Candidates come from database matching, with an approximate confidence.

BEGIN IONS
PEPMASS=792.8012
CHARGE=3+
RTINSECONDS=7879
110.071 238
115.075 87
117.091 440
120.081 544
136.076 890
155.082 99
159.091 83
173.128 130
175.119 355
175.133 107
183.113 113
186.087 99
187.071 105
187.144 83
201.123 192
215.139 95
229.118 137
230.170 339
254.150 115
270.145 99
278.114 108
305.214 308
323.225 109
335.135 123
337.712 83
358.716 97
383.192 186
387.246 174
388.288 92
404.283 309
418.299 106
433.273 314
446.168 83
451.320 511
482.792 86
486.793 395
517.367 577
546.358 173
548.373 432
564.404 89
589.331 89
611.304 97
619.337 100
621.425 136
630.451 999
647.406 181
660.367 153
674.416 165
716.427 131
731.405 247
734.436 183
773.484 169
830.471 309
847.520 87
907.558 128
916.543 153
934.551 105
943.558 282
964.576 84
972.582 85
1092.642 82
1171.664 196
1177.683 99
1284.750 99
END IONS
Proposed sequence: (+304.21)-VLIYNGQLDIIVAAALTER
P(correct): 99%
Chemical formula: C102[13C]7H183N25[15N]2O31 | Calculated mass: 2375.3749 Da | Error: +2.9 ppm | Matched intensity: 40% | Protein: Probable serine carboxypeptidase CPVL (CPVL, Q9H3G5) | Location: 380-398 | Taxon: Homo sapiens | Observed mass: 2375.382 Da | Order not shown by the fragments: Y4-N5, D9-I10, A15-E18
Explained peaks: {"175.12": "y1+", "589.33": "y5+", "660.37": "y6+", "731.41": "y7+", "830.47": "y8+", "943.56": "y9+", "1171.66": "y11+", "1284.75": "y12+", "404.28": "b1+", "517.37": "b2+", "630.45": "b3+", "907.56": "b5+", "964.58": "b6+", "1092.64": "b7+", "335.14": "int. YNG", "136.08": "imm Y", "305.21": "whole tag"}

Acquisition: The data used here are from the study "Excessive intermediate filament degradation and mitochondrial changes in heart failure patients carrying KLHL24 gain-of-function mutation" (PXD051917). Organism: Homo sapiens. For digestion, trypsin was used. The mass spectrometer used was Orbitrap Exploris 480, with HCD as the fragmentation method.